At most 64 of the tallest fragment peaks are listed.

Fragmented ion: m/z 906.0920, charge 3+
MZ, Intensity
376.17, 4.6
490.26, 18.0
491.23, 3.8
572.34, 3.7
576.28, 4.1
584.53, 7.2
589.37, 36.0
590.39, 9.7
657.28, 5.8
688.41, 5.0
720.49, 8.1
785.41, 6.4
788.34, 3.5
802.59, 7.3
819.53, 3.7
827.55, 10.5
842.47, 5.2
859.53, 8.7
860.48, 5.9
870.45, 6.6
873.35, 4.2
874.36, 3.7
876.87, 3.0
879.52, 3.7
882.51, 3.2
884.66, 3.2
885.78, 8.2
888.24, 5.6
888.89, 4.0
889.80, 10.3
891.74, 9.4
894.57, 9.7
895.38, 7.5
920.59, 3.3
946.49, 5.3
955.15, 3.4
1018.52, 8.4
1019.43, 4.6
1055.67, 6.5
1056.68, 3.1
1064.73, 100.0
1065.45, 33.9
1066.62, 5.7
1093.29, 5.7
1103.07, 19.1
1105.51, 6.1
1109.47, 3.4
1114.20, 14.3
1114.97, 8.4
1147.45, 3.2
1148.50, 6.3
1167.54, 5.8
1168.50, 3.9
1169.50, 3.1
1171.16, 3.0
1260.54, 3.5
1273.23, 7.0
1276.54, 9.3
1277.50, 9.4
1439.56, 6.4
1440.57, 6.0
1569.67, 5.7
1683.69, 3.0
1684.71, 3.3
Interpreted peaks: y1 (376.17); y2 (490.26); y2 isotope (491.23); y3-NH3 (572.34); b2 (576.28); y3 (589.37); y3 isotope (590.39); y4 (688.41); b9++ (720.49); b4 (788.34); y5 (802.59); y6 (859.53); y6 isotope (860.48); b12-H2O++ (876.87); b12++ (885.78); y7 (946.49); b6 (1018.52); b6 isotope (1019.43); b16++ (1064.73); b17++ (1114.20); b7 (1147.45); y9 (1148.50); b18++ (1171.16); b8 (1276.54); y10 (1277.50); b9 (1439.56); y12 (1569.67); b11 (1683.69); b11 isotope (1684.71)
Peptide call: [TMT6plex]-W[Dioxidation]QPDTEEEYEDSSGNVVNK[TMT6plex] - 0.85
PTMs: a TMT 6/10/11-plex tag on the N-terminus, dioxidation on W1 and a TMT 6/10/11-plex tag on K19
Monoisotopic mass: 2715.2553 Da
Error: -0.4 ppm
Backbone bonds with an ion: 15 of 18
Organism: Mus musculus
Neutral mass: 2715.254 Da

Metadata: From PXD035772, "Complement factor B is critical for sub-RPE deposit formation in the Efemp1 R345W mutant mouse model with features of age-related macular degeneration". The material is from Mus musculus. Proteolysis: trypsin. Spectra from Orbitrap Fusion Lumos, fragmentation method CID. Fragments were measured at unit resolution, so match them within 0.5 m/z.